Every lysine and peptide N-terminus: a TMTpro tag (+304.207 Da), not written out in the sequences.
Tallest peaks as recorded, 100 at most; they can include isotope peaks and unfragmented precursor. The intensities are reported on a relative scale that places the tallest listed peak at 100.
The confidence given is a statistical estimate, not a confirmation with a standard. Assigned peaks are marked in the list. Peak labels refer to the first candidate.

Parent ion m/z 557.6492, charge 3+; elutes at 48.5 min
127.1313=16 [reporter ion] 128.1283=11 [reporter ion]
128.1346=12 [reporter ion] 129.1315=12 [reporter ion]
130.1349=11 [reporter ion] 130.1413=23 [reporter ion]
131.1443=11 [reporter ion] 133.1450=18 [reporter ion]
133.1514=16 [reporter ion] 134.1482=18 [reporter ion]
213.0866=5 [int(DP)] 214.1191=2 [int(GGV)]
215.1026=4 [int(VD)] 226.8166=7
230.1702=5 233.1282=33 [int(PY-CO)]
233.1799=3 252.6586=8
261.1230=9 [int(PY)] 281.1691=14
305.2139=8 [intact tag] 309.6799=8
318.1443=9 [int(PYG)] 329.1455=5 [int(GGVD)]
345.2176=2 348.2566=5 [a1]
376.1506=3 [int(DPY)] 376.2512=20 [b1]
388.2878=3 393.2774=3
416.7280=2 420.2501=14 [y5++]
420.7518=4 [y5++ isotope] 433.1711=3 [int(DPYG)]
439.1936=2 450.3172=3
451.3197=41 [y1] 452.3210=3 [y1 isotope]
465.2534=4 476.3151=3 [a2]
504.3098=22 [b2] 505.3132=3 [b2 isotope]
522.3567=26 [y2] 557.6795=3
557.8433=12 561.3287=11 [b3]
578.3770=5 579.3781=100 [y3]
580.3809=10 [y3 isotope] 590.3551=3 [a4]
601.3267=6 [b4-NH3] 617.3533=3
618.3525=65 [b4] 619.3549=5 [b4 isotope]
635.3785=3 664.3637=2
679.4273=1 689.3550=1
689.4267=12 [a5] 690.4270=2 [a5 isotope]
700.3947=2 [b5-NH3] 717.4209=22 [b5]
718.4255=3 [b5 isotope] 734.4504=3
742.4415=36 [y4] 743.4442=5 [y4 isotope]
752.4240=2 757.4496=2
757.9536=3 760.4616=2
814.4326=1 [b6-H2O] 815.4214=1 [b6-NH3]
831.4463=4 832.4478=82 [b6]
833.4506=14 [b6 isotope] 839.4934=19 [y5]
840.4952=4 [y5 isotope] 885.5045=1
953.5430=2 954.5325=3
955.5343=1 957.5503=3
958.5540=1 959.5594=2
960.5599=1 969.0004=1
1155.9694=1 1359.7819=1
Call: AQGGVDPYGAK
Certainty: 0.99
Modified residues: only the fixed ones | Formula: C62[13C]14H121N15[15N]4O22 | Backbone bonds with an ion: 10 of 10 | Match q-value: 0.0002 | Source protein: General secretion pathway protein D (gspD, Q6MMM9) | Taxon: Bdellovibrio bacteriovorus | Stretches of unproven order: none

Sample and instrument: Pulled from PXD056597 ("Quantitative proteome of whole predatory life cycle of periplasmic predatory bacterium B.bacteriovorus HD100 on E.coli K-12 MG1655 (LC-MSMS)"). Origin (species): Bdellovibrio bacteriovorus HD100. Experimental condition: strain: HD100 and K-12 MG1655; material: cell pellet; genotype: wild type; medium: Ca/HEPES buffer. Enzyme: trypsin. The measurements were made on Orbitrap Fusion Lumos.